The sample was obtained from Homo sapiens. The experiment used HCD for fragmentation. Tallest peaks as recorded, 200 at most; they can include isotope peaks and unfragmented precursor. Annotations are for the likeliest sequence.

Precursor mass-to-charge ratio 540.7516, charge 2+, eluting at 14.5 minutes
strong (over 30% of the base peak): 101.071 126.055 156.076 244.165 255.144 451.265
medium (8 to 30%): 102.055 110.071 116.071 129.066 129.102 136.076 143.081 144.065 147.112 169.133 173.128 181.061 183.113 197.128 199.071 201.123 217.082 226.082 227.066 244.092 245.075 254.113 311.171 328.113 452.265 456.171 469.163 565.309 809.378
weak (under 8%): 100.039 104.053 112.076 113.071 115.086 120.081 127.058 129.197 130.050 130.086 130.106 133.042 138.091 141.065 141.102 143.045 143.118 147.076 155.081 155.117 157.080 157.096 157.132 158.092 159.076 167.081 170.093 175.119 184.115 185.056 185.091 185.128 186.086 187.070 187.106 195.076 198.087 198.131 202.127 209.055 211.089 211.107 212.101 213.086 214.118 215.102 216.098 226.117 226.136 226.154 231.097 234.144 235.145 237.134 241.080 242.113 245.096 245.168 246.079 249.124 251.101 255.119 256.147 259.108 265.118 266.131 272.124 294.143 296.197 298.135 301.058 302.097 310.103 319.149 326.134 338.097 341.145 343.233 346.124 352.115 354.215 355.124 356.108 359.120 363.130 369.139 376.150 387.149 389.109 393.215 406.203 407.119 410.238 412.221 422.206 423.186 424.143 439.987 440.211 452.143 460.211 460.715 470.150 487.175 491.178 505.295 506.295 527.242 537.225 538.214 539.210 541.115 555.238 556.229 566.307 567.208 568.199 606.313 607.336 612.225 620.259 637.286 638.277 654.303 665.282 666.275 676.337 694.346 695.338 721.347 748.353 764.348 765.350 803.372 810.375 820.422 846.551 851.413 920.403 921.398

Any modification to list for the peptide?
Modified: yes (acetylation on the N-terminus).

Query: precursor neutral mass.
Multiplying (m/z − 1.00728) by 2 gives a neutral mass of 1079.489 Da.

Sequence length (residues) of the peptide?
The peptide is 9 residues long.

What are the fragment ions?
immonium Q = 101.071, immonium E = 102.055, immonium H = 110.071, a1 = 116.071, b1 = 144.065, y1 = 156.076, y1 iso1 = 157.080, y4++ = 226.136, y2-H2O = 237.134, b2-H2O = 254.113, b2-H2O iso1 = 255.119, y2 = 255.144, y2 iso1 = 256.147, b2 = 272.124, int. PVV = 296.197, int. NPV = 311.171, int. ENP = 341.145, y3 = 354.215, int. DEN = 359.120, b3-H2O = 369.139, b3 = 387.149, int. NPVV = 410.238, int. ENPV = 440.211, y4 = 451.265, y4 iso1 = 452.265, int. DENP = 456.171, y8-H2O++ = 460.211, y8-H2O++ iso1 = 460.715, int. QDEN = 487.175, y5 = 565.309, y5 iso1 = 566.307, b5-H2O = 612.225, y6-H2O = 676.337, y6 = 694.346, y7 = 809.378, y7 iso1 = 810.375, y8-NH3 = 920.403, y8-NH3 iso1 = 921.398

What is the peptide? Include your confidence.
[+42.0106]-TQDENPVVH (confidence 99%)

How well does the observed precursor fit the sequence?
With a calculated m/z of 540.7515, the error comes to +0.3 ppm.

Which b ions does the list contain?
b1, b2 and b3.

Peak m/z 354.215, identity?
The annotation at m/z 354.215 is y3, which stands for the last 3 residues (VVH), charge 1+.